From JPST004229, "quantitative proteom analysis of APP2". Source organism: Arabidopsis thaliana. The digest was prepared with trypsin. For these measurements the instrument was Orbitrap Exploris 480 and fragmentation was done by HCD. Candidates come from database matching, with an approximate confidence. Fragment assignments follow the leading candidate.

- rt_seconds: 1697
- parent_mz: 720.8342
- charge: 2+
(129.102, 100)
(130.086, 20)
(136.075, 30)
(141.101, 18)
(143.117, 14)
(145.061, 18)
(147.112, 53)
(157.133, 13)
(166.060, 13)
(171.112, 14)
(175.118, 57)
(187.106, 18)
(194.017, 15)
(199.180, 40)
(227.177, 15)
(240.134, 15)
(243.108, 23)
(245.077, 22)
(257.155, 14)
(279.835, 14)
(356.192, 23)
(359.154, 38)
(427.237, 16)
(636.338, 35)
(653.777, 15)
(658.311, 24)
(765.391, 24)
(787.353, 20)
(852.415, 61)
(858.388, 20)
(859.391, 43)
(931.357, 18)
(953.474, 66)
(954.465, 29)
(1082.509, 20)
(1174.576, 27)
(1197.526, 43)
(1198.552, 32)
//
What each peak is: 175.12 y1, 636.34 y6, 765.39 y7, 852.42 y8, 953.47 y9, 1082.51 y10, 1197.53 y11, 145.06 b2, 359.15 b4, 931.36 b10-H2O
Plausible peptides:
1) SGVDETSESGAFVR: 0.99
Error: +0.7 ppm
Explained intensity: 35%
Precursor neutral mass: 1439.654 Da
Stretches of unproven order: S1-G2, S9-V13